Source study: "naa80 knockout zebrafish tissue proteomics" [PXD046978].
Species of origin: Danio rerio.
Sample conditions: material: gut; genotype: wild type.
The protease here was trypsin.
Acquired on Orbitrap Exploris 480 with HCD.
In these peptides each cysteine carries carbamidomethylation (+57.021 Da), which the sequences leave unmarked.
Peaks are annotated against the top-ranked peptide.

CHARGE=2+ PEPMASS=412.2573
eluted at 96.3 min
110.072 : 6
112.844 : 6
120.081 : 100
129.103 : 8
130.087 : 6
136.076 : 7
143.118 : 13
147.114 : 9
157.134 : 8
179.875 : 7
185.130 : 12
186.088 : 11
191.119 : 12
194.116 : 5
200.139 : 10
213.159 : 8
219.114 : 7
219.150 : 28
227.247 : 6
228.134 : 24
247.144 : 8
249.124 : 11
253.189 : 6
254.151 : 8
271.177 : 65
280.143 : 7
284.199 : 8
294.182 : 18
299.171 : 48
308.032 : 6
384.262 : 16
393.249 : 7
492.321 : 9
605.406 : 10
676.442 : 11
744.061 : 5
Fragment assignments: 147.11: y1 +K; 294.18: y2 +F; 393.25: y3 +V; 492.32: y4 +V; 605.41: y5 +I; 676.44: y6 +A; 219.11: b2 +FA; 129.10: y1-H2O; 130.09: y1-NH3; 191.12: a2; 284.20: int. AIV; 120.08: F immonium
Likeliest peptide: FAIVVFK
Estimated confidence: high
Modified residues: none
Molecular formula: C43H66N8O8
Monoisotopic mass: 822.5004 Da
Matched intensity: 38%
Bond coverage: 6 of 6
Measured neutral mass: 822.500 Da